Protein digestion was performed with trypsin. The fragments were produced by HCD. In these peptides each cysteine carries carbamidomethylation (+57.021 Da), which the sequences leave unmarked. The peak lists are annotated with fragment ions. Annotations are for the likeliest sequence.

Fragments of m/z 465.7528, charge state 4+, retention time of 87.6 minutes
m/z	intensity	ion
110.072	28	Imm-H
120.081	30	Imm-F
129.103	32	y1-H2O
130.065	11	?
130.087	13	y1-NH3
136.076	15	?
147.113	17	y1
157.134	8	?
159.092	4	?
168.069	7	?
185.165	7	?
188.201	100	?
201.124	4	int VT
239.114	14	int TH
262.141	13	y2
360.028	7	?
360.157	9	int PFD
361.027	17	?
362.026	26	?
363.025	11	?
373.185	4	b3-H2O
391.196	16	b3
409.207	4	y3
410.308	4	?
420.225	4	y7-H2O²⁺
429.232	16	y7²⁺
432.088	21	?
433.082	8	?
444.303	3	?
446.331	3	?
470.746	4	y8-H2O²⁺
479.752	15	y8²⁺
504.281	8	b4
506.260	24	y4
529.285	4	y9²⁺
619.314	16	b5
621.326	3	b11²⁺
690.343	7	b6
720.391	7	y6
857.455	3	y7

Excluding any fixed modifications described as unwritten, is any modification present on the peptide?
Yes, it is modified: deamidation on N3.

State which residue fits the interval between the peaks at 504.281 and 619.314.
The step is 115.033; aspartate (D) has residue mass 115.027 and matches it.

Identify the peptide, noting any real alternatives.
KFN(+0.98)LDALVTHTLPFDK, probability 0.99

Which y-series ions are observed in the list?
y1, y2, y3, y4, y6, y7, y8 and y9.

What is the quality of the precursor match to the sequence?
The error is -0.4 ppm relative to the theoretical m/z of 465.7530.

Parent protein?
All-trans-retinol dehydrogenase [NAD(+)] ADH4 (ADH4, P08319), residues 345 to 360.

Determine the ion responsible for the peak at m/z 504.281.
The ion b4 accounts for m/z 504.281: the first 4 residues (KFNL), charge 1+.